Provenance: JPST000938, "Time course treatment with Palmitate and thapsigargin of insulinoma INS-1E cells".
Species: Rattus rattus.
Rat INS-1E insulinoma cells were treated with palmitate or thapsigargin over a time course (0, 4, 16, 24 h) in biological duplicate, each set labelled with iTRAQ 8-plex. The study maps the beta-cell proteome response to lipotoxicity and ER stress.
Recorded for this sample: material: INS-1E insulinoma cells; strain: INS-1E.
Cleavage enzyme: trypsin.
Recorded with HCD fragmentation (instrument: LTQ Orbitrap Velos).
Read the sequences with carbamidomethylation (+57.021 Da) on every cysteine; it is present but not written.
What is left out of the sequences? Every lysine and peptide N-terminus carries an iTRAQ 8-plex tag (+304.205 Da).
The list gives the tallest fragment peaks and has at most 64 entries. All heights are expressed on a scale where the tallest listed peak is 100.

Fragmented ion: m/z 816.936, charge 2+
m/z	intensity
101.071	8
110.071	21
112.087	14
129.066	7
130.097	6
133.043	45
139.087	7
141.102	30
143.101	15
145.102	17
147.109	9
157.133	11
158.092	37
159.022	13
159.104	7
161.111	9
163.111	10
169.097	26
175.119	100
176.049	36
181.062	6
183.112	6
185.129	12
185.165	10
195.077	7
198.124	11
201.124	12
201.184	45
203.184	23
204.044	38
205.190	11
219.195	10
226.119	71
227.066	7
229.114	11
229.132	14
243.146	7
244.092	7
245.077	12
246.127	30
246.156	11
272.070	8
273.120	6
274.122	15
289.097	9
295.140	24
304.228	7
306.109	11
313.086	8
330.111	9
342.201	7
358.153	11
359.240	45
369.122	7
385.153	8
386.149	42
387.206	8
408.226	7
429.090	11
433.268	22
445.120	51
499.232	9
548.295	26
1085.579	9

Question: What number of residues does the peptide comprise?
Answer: Its length is 11 residues.

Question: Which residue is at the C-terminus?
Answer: The residue is arginine (R).

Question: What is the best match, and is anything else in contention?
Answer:
- QDPQCLLDLAR | 0.99

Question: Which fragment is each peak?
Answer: 175.12 y1 | 246.16 y2 | 359.24 y3 | 1085.58 y9 | 433.27 b1 | 548.30 b2 | 158.09 y1-NH3 | 229.13 y2-NH3 | 342.20 int LLD | 386.15 int PQC | 387.21 int CLL | 499.23 int PQCL | 101.07 immonium Q | 112.09 immonium R-NH3 | 133.04 immonium C(cam)

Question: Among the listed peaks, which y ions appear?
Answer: y1, y2, y3 and y9.

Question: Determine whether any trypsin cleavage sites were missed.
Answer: No missed cleavages.